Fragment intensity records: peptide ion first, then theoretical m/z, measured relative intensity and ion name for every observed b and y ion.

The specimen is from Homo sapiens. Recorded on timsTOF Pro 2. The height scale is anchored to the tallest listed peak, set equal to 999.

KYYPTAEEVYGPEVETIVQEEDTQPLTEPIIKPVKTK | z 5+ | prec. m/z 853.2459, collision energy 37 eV
491.73 939 b8^2
541.26 639 b9^2
627.40 824 y11^2
700.47 437 y6
732.46 999 y13^2
813.56 404 y7
853.41 431 b7
904.53 459 y16^2
982.45 502 b8
1023.69 344 y9
1081.52 268 b9

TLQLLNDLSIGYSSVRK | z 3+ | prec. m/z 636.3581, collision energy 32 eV
215.14 303 b2
303.21 235 y2
343.20 64 b3
370.21 109 y6^2
402.28 204 y3
455.26 248 y8^2
456.28 126 b4
489.31 270 y4
555.32 197 y10^2
569.37 164 b5
576.35 164 y5
612.83 206 y11^2
669.85 494 y12^2
726.40 582 y13^2
739.41 51 y6
782.94 968 y14^2
796.43 377 y7
798.44 268 b7
846.97 999 y15^2
909.52 160 y8
911.52 179 b8
996.55 162 y9
998.55 206 b9
1109.63 140 y10
1111.64 208 b10
1224.66 190 y11
1338.70 164 y12

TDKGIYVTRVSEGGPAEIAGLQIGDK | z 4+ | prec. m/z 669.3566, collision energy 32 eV
262.14 572 y2
345.18 441 b3
401.23 713 y8^2
432.25 506 y4
515.28 352 b5
560.30 469 y5
673.39 572 y6
675.36 417 b12^2
678.35 333 b6
730.41 464 y7
732.38 999 b14^2
780.90 399 b15^2
801.45 206 y8
816.42 446 b16^2
880.94 741 b17^2
898.98 347 y18^2
914.53 488 y9
937.49 235 b18^2
949.50 431 y19^2
1034.56 206 b9
1043.57 281 y10
1122.09 277 b22^2
1349.71 160 b12
1463.75 436 b14

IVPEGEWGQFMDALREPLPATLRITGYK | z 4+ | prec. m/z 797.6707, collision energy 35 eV
213.16 506 b2
560.33 402 y10^2
625.32 578 b6
665.40 525 y12^2
900.03 415 y16^2
957.54 545 y17^2
1023.06 324 y18^2
1096.60 551 y19^2
1119.65 337 y10
1189.14 999 y21^2

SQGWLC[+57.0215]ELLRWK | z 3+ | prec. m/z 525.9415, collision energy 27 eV
489.29 716 y3
502.77 837 y7^2
559.31 648 y8^2
602.38 641 y4
652.35 797 y9^2
680.86 999 y10^2
715.46 587 y5
844.50 594 y6
861.36 378 b7
1004.53 601 y7

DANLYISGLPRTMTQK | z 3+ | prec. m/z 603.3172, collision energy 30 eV
301.11 126 b3
414.20 242 b4
431.23 201 y7^2
487.78 187 y8^2
516.29 234 y9^2
559.80 271 y10^2
600.82 43 b11^2
616.34 999 y11^2
697.88 787 y12^2
754.42 240 y13^2
764.41 250 y6
811.44 297 y14^2
834.40 87 b8
846.96 116 y15^2
861.46 232 y7
1031.57 130 y9
1118.60 267 y10
1231.68 171 y11

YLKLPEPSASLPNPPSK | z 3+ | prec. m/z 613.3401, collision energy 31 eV
277.15 311 b2
320.18 72 y6^2
331.20 439 y3
376.72 458 y7^2
405.25 401 b3
421.24 514 b7^2
428.25 865 y4
455.75 392 y9^2
464.76 292 b8^2
500.28 486 b9^2
518.33 358 b4
542.29 290 y5
543.80 517 b10^2
547.80 290 y11^2
600.34 280 b11^2
612.32 358 y12^2
615.39 121 b5
639.35 999 y6
660.84 423 y13^2
705.89 821 b13^2
717.39 336 y14^2
744.43 324 b6
752.43 738 y7
754.41 458 b14^2
781.43 324 y15^2
837.97 168 y16^2
839.46 392 y8
841.48 159 b7
910.50 168 y9
928.51 305 b8
997.53 252 y10
999.55 209 b9
1086.58 118 b10
1094.58 227 y11
1199.67 72 b11

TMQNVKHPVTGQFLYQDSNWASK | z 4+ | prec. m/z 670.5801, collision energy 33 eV
361.15 324 b3
468.21 321 y8^2
468.74 257 b8^2
475.20 140 b4
491.26 353 y4
518.27 286 b9^2
549.75 421 y9^2
568.80 242 b10^2
574.27 61 b5
597.31 257 b11^2
605.30 350 y5
606.29 93 y10^2
661.34 999 b12^2
692.34 386 y6
734.87 599 b13^2
772.36 193 y13^2
791.41 587 b14^2
807.36 123 y7
822.89 409 y14^2
839.42 129 b7
872.95 307 b15^2
935.42 970 y8
994.49 137 b17^2
1035.54 126 b9
1098.49 219 y9
1136.59 64 b10
1211.57 240 y10

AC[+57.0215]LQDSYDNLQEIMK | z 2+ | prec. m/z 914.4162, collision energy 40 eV
232.08 689 b2
278.15 497 y2
345.16 491 b3
391.24 469 y3
473.22 999 b4
520.28 536 y4
588.24 531 b5
648.34 412 y5
675.28 689 b6
761.42 277 y6
838.34 666 b7
875.47 435 y7
953.37 119 b8
990.49 384 y8
1067.41 626 b9
1153.56 344 y9
1180.49 339 b10
1240.59 293 y10
1308.55 226 b11
1355.61 215 y11
1483.67 372 y12
1596.76 68 y13